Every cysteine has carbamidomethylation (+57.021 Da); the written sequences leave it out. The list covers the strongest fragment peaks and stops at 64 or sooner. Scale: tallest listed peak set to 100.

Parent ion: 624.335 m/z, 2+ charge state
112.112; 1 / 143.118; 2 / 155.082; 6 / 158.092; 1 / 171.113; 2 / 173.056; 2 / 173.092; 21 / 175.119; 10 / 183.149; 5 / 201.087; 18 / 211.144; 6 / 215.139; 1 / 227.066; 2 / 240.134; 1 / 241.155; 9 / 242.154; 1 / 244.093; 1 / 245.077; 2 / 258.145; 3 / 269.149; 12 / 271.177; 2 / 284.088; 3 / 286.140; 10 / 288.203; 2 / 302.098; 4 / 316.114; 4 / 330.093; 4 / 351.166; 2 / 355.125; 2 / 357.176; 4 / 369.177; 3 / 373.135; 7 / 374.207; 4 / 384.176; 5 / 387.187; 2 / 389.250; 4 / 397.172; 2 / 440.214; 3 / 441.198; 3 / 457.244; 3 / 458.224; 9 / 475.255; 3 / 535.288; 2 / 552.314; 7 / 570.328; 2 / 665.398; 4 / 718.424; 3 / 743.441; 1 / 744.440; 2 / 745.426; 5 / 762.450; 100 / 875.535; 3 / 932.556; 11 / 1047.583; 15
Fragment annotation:
* 143.118 = internal GL-CO
* 158.092 = y1-NH3
* 171.113 = internal GL
* 173.056 = internal DG
* 173.092 = a2
* 175.119 = y1
* 183.149 = internal LP-CO
* 201.087 = b2
* 211.144 = internal LP
* 215.139 = internal TI
* 227.066 = internal ED-H2O
* 245.077 = internal ED
* 271.177 = y2-NH3
* 284.088 = internal EDG-H2O
* 286.140 = internal DGL
* 288.203 = y2
* 302.098 = internal EDG
* 316.114 = b3
* 355.125 = b4-H2O
* 373.135 = b4
* 374.207 = internal PLY
* 389.250 = y3
* 475.255 = internal PLYT
* 535.288 = y4-NH3
* 552.314 = y4
* 665.398 = y5
* 744.440 = y6-H2O
* 745.426 = y6-NH3
* 762.450 = y6
* 875.535 = y7
* 932.556 = y8
* 1047.583 = y9
Sequence: AEDGLPLYTIR
Match confidence: near certain, 99%
PTMs: none; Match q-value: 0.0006; Protein match: Dipeptidyl peptidase 3 (LOC118282455, A0A9R0E2C0); Protein positions: 256-266; Observed mass: 1246.655 Da; Order not fixed by the main ion series: A1-E2

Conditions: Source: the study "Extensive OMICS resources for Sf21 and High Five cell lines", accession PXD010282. Species listed for the study: Spodoptera frugiperda and Trichoplusia ni. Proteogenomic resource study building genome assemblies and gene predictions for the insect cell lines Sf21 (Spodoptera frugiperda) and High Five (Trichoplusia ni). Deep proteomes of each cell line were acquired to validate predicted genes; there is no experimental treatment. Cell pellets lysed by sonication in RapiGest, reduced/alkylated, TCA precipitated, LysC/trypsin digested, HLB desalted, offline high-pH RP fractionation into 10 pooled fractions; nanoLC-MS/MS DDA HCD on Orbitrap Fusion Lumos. Experimental condition: strain: Sf21; material: cells; extract: tryptic peptides, high pH reversed-phase prefractionated; method: MaxQuant Andromeda peak list, HCD FTMS. Protein cleavage by trypsin. Fragment peaks have been charge-reduced to 1+ wherever their charge could be determined.